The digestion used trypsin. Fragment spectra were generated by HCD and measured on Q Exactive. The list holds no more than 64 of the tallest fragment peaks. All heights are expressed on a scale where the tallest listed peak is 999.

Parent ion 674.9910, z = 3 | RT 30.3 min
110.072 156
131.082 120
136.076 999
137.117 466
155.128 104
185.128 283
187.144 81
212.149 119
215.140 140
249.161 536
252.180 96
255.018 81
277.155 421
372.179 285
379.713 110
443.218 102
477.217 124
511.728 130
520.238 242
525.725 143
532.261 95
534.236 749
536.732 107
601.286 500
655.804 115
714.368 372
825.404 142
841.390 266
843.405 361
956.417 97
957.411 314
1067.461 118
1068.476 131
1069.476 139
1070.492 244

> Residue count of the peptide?
Residue count: 19.

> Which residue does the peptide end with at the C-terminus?
K, that is, lysine.

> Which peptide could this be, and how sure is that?
* TGVHHYSGNNIELGTAC(+57.02)GK(+8.01) | very high, 99%

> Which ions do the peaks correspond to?
155.128 -> y1, 212.149 -> y2, 372.179 -> y3, 443.218 -> y4, 601.286 -> y6, 714.368 -> y7, 843.405 -> y8, 532.261 -> b5, 477.217 -> b9++, 1067.461 -> b10, 534.236 -> b10++, 137.117 -> y1-H2O, 825.404 -> y8-H2O, 655.804 -> y13-H2O++, 525.725 -> b10-NH3++, 131.082 -> a2, 110.072 -> immonium H, 136.076 -> immonium Y

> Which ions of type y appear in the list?
y1, y2, y3, y4, y6, y7 and y8.